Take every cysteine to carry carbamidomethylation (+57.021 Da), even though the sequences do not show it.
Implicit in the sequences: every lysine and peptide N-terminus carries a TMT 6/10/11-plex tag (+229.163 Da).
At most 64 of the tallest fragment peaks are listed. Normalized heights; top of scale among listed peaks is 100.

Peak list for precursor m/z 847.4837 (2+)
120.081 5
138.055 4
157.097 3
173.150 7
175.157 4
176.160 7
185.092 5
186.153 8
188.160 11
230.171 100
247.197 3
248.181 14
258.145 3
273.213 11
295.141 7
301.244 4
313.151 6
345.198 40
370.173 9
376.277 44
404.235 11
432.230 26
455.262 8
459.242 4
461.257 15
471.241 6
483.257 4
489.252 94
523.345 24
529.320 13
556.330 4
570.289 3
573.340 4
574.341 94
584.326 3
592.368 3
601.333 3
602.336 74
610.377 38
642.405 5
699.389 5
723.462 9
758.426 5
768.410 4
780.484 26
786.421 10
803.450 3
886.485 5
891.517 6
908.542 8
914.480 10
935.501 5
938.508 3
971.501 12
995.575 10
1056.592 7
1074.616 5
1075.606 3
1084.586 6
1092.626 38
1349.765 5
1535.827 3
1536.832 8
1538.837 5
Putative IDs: {"DSGLPSQGLSFK": "very high"}
PTMs: only the fixed ones | Calculated mass: 1692.9452 Da | Share of listed intensity explained: 85% | Bond coverage: 11 of 11 | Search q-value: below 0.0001 | Order not fixed by the main ion series: none
Fragment annotation:
* 120.081 = imm F
* 157.097 = internal PS-CO
* 185.092 = internal PS
* 230.171 = whole tag
* 258.145 = internal SGL
* 295.141 = internal PSQ-H2O
* 313.151 = internal PSQ
* 345.198 = b1
* 370.173 = internal PSQG
* 376.277 = y1
* 404.235 = a2
* 432.230 = b2
* 461.257 = a3
* 471.241 = b3-H2O
* 483.257 = internal PSQGL
* 489.252 = b3
* 523.345 = y2
* 570.289 = internal PSQGLS
* 574.341 = a4
* 584.326 = b4-H2O
* 592.368 = y3-H2O
* 602.336 = b4
* 610.377 = y3
* 699.389 = b5
* 723.462 = y4
* 758.426 = a6
* 768.410 = b6-H2O
* 780.484 = y5
* 786.421 = b6
* 886.485 = a7
* 891.517 = y6-NH3
* 908.542 = y6
* 914.480 = b7
* 971.501 = b8
* 995.575 = y7
* 1056.592 = a9
* 1074.616 = y8-H2O
* 1075.606 = y8-NH3
* 1084.586 = b9
* 1092.626 = y8
* 1349.765 = y11

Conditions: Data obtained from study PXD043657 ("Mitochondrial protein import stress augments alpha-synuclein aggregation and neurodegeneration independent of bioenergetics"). organism=Mus musculus. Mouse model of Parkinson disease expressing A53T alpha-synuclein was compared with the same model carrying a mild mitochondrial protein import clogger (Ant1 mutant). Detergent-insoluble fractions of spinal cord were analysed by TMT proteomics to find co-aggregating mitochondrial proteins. The proteins had been digested by trypsin. Data acquired on Orbitrap Fusion Lumos.